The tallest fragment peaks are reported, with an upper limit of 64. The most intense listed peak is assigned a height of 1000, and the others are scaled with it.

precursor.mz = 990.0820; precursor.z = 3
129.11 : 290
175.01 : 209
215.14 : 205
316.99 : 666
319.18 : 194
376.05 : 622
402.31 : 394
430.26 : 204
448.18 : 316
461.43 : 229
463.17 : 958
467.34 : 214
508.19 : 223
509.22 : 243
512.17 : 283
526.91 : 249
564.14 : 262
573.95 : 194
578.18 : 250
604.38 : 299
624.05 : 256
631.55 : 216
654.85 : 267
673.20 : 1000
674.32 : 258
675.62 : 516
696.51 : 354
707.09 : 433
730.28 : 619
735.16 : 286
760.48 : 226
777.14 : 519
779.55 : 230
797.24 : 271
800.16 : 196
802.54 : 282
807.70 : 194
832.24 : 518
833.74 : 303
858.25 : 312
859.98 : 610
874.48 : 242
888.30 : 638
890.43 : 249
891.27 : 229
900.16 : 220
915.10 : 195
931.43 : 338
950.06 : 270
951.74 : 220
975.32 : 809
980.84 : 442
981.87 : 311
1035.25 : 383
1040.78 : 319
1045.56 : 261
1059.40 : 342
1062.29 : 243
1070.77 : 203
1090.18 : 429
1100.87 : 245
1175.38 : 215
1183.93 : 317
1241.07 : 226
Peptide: SNDISSSSSSSSSGSSSSC[+57.0215]NTSGTGPISGGSR 0.90
Mods: carbamidomethylation on C19
Molecular formula: C109H182N38O57S
Error: +0.3 ppm
Bond coverage: 9 of 31
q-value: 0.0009
Protein: LD22649p (red, Q961C8)
Measured neutral mass: 2967.224 Da
Order not shown by the fragments: S1-D3, I4-T21, G23-T24, P26-I27, G30-S31
Fragment annotation: 175.01 y1+, 316.99 b3+, 319.18 y3+, 376.05 y4+, 463.17 y5+, 673.20 y7+, 674.32 y7+ M+1, 730.28 y8+, 797.24 y17-H2O++, 888.30 y10+, 975.32 y11+, 1040.78 b22++, 1059.40 y12-NH3+

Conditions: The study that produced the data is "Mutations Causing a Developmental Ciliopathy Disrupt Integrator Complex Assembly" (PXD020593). Organisms in this study: Drosophila melanogaster and Homo sapiens. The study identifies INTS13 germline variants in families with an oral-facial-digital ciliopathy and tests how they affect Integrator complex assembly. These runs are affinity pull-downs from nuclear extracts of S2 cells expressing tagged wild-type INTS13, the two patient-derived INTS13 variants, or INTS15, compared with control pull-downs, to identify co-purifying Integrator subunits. Conditions of this sample: strain: S2. Proteolytic enzyme: trypsin. Tandem mass spectra were obtained on Orbitrap Fusion. MS2 resolution: low (0.5 m/z tolerance).